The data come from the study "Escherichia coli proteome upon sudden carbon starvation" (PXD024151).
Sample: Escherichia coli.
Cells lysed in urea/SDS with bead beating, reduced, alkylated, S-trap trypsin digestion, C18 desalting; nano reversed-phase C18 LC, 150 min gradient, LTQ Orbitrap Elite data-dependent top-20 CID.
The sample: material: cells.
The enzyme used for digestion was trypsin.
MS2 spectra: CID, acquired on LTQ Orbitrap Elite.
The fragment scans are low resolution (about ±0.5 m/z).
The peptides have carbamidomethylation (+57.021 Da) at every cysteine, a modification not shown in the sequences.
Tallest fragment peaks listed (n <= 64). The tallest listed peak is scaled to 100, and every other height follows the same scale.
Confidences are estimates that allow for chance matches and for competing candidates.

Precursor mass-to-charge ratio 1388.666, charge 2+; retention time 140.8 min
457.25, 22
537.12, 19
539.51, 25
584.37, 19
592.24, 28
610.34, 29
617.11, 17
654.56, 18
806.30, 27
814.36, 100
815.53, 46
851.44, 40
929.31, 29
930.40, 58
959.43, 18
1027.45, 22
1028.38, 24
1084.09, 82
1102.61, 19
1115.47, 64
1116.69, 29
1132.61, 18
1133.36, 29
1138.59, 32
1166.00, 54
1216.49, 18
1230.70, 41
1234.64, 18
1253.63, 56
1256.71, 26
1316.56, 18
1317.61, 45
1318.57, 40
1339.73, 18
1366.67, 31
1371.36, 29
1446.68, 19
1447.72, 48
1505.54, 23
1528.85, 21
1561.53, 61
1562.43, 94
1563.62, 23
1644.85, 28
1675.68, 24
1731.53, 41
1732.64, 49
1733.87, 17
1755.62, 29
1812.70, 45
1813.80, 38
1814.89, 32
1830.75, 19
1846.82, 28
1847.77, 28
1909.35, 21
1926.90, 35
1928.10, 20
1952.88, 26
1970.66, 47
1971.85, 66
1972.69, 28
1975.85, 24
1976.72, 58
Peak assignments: 851.44 [y7], 1138.59 [y9], 1253.63 [y10], 1366.67 [y11], 1812.70 [y15], 1084.09 [y19++], 1166.00 [y20++], 610.34 [b5], 806.30 [b7], 1952.88 [y17-H2O], 592.24 [b5-H2O], 1813.80 [y15 isotope]
Interpretation: EIGFYPVGTGPYELDTWNQTDFVK
Confidence: 90%
PTMs: none
Formula: C130H182N28O40
Monoisotopic mass: 2775.3068 Da
Share of listed intensity explained: 22%
Backbone bonds with an ion: 8 of 23
Source protein: Glutathione-binding protein GsiB (gsiB, P75797)